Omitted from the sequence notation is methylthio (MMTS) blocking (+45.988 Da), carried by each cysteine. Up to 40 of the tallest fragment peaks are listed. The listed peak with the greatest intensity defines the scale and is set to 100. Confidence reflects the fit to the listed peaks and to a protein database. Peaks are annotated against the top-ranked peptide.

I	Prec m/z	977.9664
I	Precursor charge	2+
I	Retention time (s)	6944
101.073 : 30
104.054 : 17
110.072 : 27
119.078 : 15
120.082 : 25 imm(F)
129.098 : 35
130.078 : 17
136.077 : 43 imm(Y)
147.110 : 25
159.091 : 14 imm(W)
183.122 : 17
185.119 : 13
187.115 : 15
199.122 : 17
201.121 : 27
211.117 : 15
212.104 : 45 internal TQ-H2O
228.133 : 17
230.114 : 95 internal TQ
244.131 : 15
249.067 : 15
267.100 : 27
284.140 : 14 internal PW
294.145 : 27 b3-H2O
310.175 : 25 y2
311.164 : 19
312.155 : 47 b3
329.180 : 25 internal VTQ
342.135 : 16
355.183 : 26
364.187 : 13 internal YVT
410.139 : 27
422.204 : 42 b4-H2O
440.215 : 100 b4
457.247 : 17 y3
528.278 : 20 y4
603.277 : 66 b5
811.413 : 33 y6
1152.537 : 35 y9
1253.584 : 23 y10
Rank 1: (-17.03)-QVTQYVTPDEPWAFYK
Assignment confidence: firm
Error: +1.7 ppm; Bond coverage: 9 of 15

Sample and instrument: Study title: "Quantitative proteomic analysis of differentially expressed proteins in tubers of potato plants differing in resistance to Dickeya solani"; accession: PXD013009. This one is from Solanum tuberosum. Recorded for this sample: material: tuber tissue. The protease used was trypsin. Spectrometer: Q Exactive.